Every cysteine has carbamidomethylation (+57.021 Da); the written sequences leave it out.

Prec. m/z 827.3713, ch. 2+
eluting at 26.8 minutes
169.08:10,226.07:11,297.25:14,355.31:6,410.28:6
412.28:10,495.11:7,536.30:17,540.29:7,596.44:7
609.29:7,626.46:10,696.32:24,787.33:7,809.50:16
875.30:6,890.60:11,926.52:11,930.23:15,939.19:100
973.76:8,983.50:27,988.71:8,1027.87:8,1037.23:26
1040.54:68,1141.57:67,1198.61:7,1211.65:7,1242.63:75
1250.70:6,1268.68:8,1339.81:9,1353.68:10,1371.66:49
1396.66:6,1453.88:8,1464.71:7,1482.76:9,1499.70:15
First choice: GPQETTGGVMCPTYR (confidence 0.99)
Chemical formula: C68H108N20O24S2
Calculated mass: 1652.7287 Da
Explained intensity: 56%
Bond coverage: 9 of 14
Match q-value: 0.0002
Fragment matches:
169.08:10 [unknown],226.07:11 [unknown],297.25:14 [unknown],355.31:6 [unknown],410.28:6 [unknown]
412.28:10 [b4+],495.11:7 [unknown],536.30:17 [y4+],540.29:7 [unknown],596.44:7 [b6-H2O+]
609.29:7 [unknown],626.46:10 [unknown],696.32:24 [y5+],787.33:7 [unknown],809.50:16 [b9-H2O+]
875.30:6 [unknown],890.60:11 [unknown],926.52:11 [y7+],930.23:15 [unknown],939.19:100 [unknown]
973.76:8 [unknown],983.50:27 [y8+],988.71:8 [unknown],1027.87:8 [unknown],1037.23:26 [unknown]
1040.54:68 [y9+],1141.57:67 [y10+],1198.61:7 [b12-NH3+],1211.65:7 [unknown],1242.63:75 [y11+]
1250.70:6 [unknown],1268.68:8 [unknown],1339.81:9 [unknown],1353.68:10 [y12-H2O+],1371.66:49 [y12+]
1396.66:6 [unknown],1453.88:8 [unknown],1464.71:7 [unknown],1482.76:9 [y13-NH3+],1499.70:15 [y13+]

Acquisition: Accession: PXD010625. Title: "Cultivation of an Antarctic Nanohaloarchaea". Experimental condition: run type: fraction series; organism: Candidatus Nanohaloarchaeum antarcticus with Halorubrum lacusprofundi (enrichment co-culture); material: cells (whole cell protein extract); extract: SDS-PAGE gel slice, in-gel trypsin digest; fraction: gel slice 95-175 kDa. Protease for the digest: trypsin. Note that the instrument was Orbitrap Fusion Lumos. Expect fragment mass errors of up to 0.5 m/z.